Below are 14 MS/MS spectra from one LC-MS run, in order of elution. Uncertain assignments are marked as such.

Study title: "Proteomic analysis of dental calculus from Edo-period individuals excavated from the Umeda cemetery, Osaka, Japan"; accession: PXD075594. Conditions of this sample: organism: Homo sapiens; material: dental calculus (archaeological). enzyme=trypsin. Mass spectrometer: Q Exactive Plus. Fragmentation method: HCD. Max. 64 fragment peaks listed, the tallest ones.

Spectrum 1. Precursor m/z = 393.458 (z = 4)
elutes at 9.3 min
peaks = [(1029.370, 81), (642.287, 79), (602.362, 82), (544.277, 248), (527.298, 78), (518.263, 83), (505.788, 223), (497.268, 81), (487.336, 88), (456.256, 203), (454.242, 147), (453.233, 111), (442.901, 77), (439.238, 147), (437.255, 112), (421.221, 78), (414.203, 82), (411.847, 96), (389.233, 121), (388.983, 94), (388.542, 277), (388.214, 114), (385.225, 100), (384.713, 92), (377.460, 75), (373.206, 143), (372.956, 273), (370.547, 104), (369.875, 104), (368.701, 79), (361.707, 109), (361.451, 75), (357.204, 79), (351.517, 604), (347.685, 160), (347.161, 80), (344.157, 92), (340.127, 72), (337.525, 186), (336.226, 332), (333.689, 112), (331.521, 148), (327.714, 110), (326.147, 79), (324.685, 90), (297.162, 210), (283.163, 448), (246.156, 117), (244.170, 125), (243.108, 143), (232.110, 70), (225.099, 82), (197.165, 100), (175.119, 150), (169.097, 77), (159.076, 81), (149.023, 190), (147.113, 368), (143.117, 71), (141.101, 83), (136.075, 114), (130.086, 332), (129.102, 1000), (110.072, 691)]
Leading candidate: LRGEHTM[Oxidation]QDRLAK (0.95)
Assignments: 147.113 (y1+); 487.336 (y4+); 244.170 (y4++); 602.362 (y5+); 456.256 (b4+); 297.162 (b5++); 347.685 (b6++); 414.203 (b10+++); 129.102 (y1-H2O+); 130.086 (y1-NH3+); 357.204 (y6-NH3++); 377.460 (precursor-CH4SO++++); 110.072 (imm. H)

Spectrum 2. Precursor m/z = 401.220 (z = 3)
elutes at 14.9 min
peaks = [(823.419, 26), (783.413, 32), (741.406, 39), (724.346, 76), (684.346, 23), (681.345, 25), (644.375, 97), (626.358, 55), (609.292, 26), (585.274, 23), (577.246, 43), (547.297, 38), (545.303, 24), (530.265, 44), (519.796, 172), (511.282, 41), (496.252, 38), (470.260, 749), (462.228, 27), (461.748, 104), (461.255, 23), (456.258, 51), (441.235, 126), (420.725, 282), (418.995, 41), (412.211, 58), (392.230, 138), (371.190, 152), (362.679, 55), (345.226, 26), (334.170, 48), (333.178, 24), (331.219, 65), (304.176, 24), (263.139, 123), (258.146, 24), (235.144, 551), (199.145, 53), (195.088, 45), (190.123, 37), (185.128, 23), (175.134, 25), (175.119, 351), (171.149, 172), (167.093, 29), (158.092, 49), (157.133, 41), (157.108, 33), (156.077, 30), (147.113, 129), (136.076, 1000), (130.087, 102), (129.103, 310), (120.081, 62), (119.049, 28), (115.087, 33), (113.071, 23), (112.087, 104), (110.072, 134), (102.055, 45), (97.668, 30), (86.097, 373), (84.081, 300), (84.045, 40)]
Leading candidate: YVVVGHSERR (0.99)
Assignments: 175.119 (y1+); 331.219 (y2+); 547.297 (y4+); 684.346 (y5+); 371.190 (y6++); 420.725 (y7++); 470.260 (y8++); 519.796 (y9++); 263.139 (b2+); 157.108 (y1-H2O+); 158.092 (y1-NH3+); 530.265 (y4-NH3+); 334.170 (y5-NH3++); 724.346 (y6-NH3+); 362.679 (y6-NH3++); 823.419 (y7-NH3+); 412.211 (y7-NH3++); 461.255 (y8-H2O++); 461.748 (y8-NH3++); 511.282 (y9-NH3++); 235.144 (a2+); 167.093 (internal-GH-CO); 171.149 (internal-VV-CO); 195.088 (internal-GH); 199.145 (internal-VV); 84.045 (imm. E-H2O); 102.055 (imm. E); 110.072 (imm. H); 112.087 (imm. R-NH3); 136.076 (imm. Y)

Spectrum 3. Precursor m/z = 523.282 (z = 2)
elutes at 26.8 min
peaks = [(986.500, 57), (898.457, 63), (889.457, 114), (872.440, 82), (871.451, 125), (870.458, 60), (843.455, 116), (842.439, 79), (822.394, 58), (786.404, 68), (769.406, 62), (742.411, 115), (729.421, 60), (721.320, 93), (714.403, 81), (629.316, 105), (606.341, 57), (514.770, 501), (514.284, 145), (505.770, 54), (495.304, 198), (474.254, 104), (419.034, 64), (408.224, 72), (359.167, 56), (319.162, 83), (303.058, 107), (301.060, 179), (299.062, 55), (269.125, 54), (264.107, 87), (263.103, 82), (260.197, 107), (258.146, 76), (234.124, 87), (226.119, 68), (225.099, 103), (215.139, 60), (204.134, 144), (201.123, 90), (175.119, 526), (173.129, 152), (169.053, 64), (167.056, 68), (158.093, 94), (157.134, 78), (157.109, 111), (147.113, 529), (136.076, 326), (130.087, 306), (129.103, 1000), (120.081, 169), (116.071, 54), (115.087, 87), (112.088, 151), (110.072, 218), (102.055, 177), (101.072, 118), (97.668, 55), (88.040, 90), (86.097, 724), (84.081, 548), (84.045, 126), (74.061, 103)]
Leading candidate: RC[Carbamidomethyl]VVGGIER (0.85); alternatively something else (0.15)
Assignments: 175.119 (y1+); 729.421 (y7+); 889.457 (y8+); 258.146 (b4++); 629.316 (b6+); 742.411 (b7+); 871.451 (b8+); 157.109 (y1-H2O+); 158.093 (y1-NH3+); 872.440 (y8-NH3+); 843.455 (a8+); 514.284 (precursor-H2O++); 514.770 (precursor-NH3++); 84.045 (imm. E-H2O); 86.097 (imm. L/I); 102.055 (imm. E); 112.088 (imm. R-NH3)

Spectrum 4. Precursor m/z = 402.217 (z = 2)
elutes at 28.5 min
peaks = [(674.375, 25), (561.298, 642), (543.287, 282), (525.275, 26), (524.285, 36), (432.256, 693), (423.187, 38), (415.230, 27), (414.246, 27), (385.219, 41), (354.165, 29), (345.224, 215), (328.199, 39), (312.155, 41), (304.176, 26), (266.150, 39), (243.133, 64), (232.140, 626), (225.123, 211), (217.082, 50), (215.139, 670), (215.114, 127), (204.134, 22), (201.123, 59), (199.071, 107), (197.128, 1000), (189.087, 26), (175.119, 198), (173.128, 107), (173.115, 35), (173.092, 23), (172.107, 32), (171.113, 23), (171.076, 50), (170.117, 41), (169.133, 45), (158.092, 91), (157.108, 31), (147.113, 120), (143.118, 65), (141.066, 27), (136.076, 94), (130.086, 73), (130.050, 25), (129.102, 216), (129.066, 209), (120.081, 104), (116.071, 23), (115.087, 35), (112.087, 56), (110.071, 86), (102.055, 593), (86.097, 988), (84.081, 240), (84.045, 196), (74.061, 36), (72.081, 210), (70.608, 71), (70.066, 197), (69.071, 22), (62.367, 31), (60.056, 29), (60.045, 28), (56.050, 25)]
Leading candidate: EIESLGR (0.95)
Assignments: 175.119 (y1+); 232.140 (y2+); 345.224 (y3+); 432.256 (y4+); 561.298 (y5+); 243.133 (b2+); 157.108 (y1-H2O+); 158.092 (y1-NH3+); 215.114 (y2-NH3+); 328.199 (y3-NH3+); 414.246 (y4-H2O+); 415.230 (y4-NH3+); 543.287 (y5-H2O+); 225.123 (b2-H2O+); 354.165 (b3-H2O+); 102.055 (a1+); 215.139 (a2+); 143.118 (internal-LG-CO); 171.113 (internal-LG); 173.128 (internal-SL-CO); 189.087 (internal-ES-CO); 199.071 (internal-ES-H2O); 201.123 (internal-SL); 217.082 (internal-ES); 60.045 (imm. S); 84.045 (imm. E-H2O); 86.097 (imm. L/I); 112.087 (imm. R-NH3)

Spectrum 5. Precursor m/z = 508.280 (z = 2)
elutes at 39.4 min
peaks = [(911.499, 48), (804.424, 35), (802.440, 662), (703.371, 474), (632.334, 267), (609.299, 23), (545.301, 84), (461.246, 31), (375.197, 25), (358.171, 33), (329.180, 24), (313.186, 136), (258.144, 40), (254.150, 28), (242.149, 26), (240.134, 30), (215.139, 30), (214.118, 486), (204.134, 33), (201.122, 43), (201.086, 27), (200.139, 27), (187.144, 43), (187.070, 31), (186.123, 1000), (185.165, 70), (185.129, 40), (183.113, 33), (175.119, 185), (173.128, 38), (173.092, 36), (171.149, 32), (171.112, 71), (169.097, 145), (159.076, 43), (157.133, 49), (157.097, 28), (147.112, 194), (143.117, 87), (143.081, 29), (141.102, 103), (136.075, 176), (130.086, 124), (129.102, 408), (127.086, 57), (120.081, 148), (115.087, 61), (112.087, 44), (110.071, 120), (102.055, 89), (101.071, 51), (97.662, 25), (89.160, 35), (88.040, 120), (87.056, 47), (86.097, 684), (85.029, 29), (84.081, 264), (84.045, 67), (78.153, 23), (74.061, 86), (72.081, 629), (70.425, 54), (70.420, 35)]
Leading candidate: NVVASGLAER (0.90)
Assignments: 175.119 (y1+); 375.197 (y3+); 545.301 (y5+); 632.334 (y6+); 703.371 (y7+); 802.440 (y8+); 214.118 (b2+); 313.186 (b3+); 358.171 (y3-NH3+); 87.056 (a1+); 186.123 (a2+); 143.117 (internal-VA-CO); 157.133 (internal-LA-CO); 159.076 (internal-AS); 171.112 (internal-VA); 173.092 (internal-AE-CO); 185.129 (internal-LA); 201.086 (internal-AE); 240.134 (internal-VAS-H2O); 242.149 (internal-GLA); 258.144 (internal-VAS); 329.180 (internal-ASGL); 72.081 (imm. V); 84.045 (imm. E-H2O); 86.097 (imm. L/I); 102.055 (imm. E); 112.087 (imm. R-NH3)

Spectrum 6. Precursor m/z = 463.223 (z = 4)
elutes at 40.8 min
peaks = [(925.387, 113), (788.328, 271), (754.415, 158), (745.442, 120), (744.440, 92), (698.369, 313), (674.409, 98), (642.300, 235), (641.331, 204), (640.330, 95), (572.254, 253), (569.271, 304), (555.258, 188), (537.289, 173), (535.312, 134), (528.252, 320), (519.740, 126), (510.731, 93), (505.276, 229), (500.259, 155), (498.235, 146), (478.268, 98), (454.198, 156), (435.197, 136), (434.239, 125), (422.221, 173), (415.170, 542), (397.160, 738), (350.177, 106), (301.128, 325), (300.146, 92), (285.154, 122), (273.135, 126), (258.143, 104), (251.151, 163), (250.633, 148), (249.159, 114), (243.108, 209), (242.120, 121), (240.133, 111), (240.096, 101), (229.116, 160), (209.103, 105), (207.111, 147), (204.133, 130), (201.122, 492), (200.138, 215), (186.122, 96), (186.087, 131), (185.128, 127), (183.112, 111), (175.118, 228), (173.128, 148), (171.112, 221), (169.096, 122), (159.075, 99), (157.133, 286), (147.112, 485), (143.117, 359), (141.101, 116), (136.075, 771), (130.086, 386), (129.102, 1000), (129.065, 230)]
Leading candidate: unassigned

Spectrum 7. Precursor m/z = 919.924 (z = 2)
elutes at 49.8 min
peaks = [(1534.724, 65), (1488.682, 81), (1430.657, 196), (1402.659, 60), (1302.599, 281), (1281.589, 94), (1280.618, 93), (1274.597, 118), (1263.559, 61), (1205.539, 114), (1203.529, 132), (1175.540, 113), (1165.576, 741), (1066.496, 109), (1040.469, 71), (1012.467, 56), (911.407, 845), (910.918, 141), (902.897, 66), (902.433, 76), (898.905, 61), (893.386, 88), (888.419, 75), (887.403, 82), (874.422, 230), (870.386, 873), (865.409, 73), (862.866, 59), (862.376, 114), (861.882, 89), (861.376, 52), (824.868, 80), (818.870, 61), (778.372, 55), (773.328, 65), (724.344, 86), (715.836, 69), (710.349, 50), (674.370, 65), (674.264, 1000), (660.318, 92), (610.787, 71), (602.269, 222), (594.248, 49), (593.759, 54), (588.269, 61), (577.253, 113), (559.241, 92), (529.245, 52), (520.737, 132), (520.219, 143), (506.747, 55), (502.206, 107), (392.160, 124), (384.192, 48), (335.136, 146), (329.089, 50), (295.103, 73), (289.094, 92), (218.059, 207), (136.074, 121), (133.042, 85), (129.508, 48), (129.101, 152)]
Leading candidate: C[Carbamidomethyl]QNRDVRQYVQGC[Carbamidomethyl]GV (0.99)
Assignments: 335.136 (y3+); 392.160 (y4+); 520.219 (y5+); 1066.496 (y9+); 1165.576 (y10+); 1280.618 (y11+); 289.094 (b2+); 559.241 (b4+); 674.264 (b5+); 773.328 (b6+); 529.245 (b8++); 610.787 (b9++); 660.318 (b10++); 724.344 (b11++); 861.376 (b14++); 602.269 (y6-NH3+); 893.386 (y8-NH3+); 1263.559 (y11-NH3+); 710.349 (y12-NH3++); 1040.469 (b8-NH3+); 520.737 (b8-NH3++); 1203.529 (b9-NH3+); 1302.599 (b10-NH3+); 1430.657 (b11-NH3+); 715.836 (b11-NH3++); 133.042 (a1+); 910.918 (precursor-H2O++); 911.407 (precursor-NH3++); 218.059 (internal-GC[Carbamidomethyl]); 136.074 (imm. Y); 861.882 (b14++ isotope)

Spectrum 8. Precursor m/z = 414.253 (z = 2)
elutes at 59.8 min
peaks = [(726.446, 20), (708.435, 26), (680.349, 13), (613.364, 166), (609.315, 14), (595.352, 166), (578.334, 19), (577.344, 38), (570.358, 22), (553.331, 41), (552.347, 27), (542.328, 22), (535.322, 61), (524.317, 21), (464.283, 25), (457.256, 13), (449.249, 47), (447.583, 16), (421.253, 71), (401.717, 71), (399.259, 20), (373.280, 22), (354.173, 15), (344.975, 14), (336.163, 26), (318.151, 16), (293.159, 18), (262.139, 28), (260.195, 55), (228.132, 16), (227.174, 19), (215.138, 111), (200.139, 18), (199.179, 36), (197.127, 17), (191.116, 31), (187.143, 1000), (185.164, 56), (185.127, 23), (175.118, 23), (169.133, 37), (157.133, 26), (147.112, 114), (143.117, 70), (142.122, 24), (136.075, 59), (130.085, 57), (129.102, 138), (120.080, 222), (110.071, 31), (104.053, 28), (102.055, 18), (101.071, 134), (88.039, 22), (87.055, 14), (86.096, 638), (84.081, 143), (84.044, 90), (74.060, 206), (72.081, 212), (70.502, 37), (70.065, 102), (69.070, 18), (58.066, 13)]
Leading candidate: TIGPAQLK (0.50); alternatively something else (0.50)
Assignments: 147.112 (y1+); 260.195 (y2+); 613.364 (y6+); 726.446 (y7+); 215.138 (b2+); 129.102 (y1-H2O+); 130.085 (y1-NH3+); 197.127 (b2-H2O+); 74.060 (a1+); 187.143 (a2+); 354.173 (internal-GPAQ); 70.065 (imm. P); 84.044 (imm. Q-NH3); 84.081 (imm. K-NH3); 86.096 (imm. L/I); 101.071 (imm. Q)

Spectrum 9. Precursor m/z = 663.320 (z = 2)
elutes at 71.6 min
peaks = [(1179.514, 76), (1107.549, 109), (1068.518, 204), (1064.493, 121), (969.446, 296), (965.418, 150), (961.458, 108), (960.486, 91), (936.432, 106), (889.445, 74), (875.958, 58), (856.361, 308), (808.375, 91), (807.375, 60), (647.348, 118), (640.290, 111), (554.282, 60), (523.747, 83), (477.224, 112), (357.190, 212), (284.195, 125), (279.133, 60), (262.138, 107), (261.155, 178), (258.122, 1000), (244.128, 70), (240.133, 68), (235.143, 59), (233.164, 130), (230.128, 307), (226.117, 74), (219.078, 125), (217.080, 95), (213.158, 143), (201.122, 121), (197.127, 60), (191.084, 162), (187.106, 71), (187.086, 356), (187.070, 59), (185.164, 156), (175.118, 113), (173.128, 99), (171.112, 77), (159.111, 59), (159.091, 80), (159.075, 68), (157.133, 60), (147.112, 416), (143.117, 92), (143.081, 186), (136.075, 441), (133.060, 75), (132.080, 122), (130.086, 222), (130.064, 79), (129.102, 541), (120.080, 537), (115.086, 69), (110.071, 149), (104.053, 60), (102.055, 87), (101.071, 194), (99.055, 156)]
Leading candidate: SMFAWRADVDK (0.90)
Assignments: 147.112 (y1+); 262.138 (y2+); 889.445 (y7+); 960.486 (y8+); 1107.549 (y9+); 554.282 (y9++); 219.078 (b2+); 965.418 (b8+); 1064.493 (b9+); 1179.514 (b10+); 129.102 (y1-H2O+); 130.086 (y1-NH3+); 244.128 (y2-H2O+); 523.747 (b9-H2O++); 191.084 (a2+); 104.053 (imm. M); 120.080 (imm. F); 159.091 (imm. W)

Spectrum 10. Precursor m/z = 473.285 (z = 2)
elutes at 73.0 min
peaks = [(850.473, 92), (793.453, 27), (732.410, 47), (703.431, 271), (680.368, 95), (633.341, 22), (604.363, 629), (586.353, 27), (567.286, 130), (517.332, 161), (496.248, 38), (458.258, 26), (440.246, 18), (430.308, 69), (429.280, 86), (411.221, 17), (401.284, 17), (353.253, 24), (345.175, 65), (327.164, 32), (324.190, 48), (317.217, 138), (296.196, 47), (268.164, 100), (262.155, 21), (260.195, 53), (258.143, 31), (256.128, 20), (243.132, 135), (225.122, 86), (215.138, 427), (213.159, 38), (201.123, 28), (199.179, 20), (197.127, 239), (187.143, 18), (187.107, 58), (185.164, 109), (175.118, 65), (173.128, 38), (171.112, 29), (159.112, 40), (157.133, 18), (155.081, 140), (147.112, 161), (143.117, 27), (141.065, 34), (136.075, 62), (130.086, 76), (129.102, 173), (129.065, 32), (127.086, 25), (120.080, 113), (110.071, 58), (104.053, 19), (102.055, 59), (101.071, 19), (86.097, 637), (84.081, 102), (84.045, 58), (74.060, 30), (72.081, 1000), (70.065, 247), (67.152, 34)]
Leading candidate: ELVSSLGLK (0.99)
Assignments: 147.112 (y1+); 260.195 (y2+); 317.217 (y3+); 517.332 (y5+); 604.363 (y6+); 703.431 (y7+); 243.132 (b2+); 129.102 (y1-H2O+); 130.086 (y1-NH3+); 586.353 (y6-H2O+); 225.122 (b2-H2O+); 324.190 (b3-H2O+); 411.221 (b4-H2O+); 102.055 (a1+); 215.138 (a2+); 143.117 (internal-LG-CO); 159.112 (internal-VS-CO); 171.112 (internal-LG); 173.128 (internal-SL-CO); 185.164 (internal-LV-CO); 187.107 (internal-VS); 201.123 (internal-SL); 213.159 (internal-LV); 258.143 (internal-SLG); 345.175 (internal-SSLG); 72.081 (imm. V); 84.045 (imm. E-H2O); 84.081 (imm. K-NH3); 86.097 (imm. L/I)

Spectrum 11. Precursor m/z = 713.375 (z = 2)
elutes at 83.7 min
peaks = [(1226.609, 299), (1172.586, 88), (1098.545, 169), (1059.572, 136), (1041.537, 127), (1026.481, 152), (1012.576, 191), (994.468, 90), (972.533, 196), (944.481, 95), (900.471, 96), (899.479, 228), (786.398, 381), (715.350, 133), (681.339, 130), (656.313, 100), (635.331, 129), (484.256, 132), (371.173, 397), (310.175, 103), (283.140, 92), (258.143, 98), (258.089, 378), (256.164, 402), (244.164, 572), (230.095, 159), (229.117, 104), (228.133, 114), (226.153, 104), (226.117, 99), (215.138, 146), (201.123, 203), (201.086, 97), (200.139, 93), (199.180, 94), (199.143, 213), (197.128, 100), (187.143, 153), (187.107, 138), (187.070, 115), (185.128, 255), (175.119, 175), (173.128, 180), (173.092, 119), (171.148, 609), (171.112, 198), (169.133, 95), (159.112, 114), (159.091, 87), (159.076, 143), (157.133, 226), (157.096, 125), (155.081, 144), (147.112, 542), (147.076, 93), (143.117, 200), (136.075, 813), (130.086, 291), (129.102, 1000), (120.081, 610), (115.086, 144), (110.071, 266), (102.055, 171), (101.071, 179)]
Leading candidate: GVPC[Carbamidomethyl]LIAVEQDPK (0.99)
Assignments: 147.112 (y1+); 244.164 (y2+); 715.350 (y6+); 786.398 (y7+); 899.479 (y8+); 1012.576 (y9+); 1172.586 (y10+); 635.331 (y11++); 157.096 (b2+); 130.086 (y1-NH3+); 129.102 (a2+); 226.153 (a3+); 371.173 (internal-PC[Carbamidomethyl]L); 484.256 (internal-PC[Carbamidomethyl]LI); 101.071 (imm. Q); 102.055 (imm. E)

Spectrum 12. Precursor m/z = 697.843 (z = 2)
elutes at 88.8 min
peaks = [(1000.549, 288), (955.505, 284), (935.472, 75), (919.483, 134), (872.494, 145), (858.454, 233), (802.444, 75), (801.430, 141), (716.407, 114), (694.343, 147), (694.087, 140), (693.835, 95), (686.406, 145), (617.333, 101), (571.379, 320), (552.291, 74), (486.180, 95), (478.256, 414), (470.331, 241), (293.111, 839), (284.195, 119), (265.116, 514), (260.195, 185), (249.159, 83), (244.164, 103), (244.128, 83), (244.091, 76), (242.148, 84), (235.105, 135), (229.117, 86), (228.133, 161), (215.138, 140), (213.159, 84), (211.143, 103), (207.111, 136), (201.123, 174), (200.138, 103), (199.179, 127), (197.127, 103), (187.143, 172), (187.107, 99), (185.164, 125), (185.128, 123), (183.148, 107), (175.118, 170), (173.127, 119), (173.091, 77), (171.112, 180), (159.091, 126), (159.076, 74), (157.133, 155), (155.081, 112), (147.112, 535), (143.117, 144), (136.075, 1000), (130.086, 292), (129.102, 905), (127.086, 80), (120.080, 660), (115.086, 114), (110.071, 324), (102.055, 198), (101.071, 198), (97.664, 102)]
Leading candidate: unknown

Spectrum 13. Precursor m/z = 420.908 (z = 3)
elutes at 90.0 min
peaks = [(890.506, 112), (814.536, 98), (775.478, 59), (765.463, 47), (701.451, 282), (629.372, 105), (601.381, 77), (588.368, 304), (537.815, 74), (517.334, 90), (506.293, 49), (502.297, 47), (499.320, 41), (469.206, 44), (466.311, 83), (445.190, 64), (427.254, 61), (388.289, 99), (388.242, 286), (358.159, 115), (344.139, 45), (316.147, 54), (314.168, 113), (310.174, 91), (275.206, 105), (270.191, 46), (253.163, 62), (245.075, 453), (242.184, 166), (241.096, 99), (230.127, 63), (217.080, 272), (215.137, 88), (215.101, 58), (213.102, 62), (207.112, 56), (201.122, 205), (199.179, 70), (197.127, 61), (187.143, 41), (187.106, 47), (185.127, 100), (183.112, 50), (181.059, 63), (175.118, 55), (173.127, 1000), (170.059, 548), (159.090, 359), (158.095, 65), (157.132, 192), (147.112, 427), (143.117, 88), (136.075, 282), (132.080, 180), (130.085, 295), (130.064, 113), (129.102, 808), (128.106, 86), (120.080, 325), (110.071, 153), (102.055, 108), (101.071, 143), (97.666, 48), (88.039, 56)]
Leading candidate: WALDIRPVYK (0.99)
Assignments: 147.112 (y1+); 310.174 (y2+); 506.293 (y4+); 775.478 (y6+); 388.242 (y6++); 890.506 (y7+); 502.297 (y8++); 537.815 (y9++); 129.102 (y1-H2O+); 130.085 (y1-NH3+); 230.127 (a2+); 466.311 (internal-IRPV); 88.039 (imm. D); 136.075 (imm. Y); 159.090 (imm. W)

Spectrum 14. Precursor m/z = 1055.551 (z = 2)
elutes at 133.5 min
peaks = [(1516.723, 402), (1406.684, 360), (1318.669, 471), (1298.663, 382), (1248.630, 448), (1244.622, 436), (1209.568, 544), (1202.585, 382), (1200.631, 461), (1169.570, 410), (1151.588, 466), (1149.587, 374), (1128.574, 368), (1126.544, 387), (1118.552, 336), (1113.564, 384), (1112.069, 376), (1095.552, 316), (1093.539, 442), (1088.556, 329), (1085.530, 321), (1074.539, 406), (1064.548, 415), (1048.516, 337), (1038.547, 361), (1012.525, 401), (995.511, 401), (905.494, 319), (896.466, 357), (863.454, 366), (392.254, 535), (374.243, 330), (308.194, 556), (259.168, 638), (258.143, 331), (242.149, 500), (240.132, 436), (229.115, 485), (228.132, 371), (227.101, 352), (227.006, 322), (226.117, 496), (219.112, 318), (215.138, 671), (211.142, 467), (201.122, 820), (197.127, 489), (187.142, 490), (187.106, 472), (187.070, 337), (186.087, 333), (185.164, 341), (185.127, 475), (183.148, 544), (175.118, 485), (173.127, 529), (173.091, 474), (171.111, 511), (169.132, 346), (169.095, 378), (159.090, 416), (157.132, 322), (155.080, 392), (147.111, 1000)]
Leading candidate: unidentified